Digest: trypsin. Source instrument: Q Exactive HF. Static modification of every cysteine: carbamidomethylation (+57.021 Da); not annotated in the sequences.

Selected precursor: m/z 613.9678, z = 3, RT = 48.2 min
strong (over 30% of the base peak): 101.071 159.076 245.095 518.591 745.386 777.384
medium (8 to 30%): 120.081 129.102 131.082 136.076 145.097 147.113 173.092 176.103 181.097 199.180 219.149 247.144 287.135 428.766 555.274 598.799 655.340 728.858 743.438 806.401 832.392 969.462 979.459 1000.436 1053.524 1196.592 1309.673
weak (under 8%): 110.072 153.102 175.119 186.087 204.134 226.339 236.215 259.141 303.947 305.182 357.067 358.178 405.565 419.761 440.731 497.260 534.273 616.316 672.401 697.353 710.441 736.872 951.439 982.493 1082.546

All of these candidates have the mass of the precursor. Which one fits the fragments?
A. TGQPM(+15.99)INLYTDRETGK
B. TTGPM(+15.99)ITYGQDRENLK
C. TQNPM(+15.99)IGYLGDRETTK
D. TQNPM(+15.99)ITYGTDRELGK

Answer: A, TGQPM(+15.99)INLYTDRETGK. Series b and y, matched ions: 14 for A, 1 for B, 3 for C and 2 for D.

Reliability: firm
Annotation:
| m/z | ion |
|---|---|
| 101.071 | Imm-Q |
| 745.386 | y(13)-CH4SO++ |
| 777.384 | y(13)++ |
| 518.591 | y(13)+++ |
| 159.076 | b(2)+ |
| 129.102 | y(1)-H2O+ |
| 136.076 | Imm-Y |
| 287.135 | b(3)+ |
| 969.462 | y(8)+ |
| 147.113 | y(1)+ |
| 131.082 | a(2)+ |
| 728.858 | y(12)++ |
| 655.340 | y(11)++ |
| 806.401 | y(7)+ |
| 1309.673 | y(11)+ |
| 1196.592 | y(10)+ |
| 598.799 | y(10)++ |
| 1082.546 | y(9)+ |
| 358.178 | int. PM(+15.99)I |
| 204.134 | y(2)+ |
| 259.141 | a(3)+ |
| 305.182 | y(3)+ |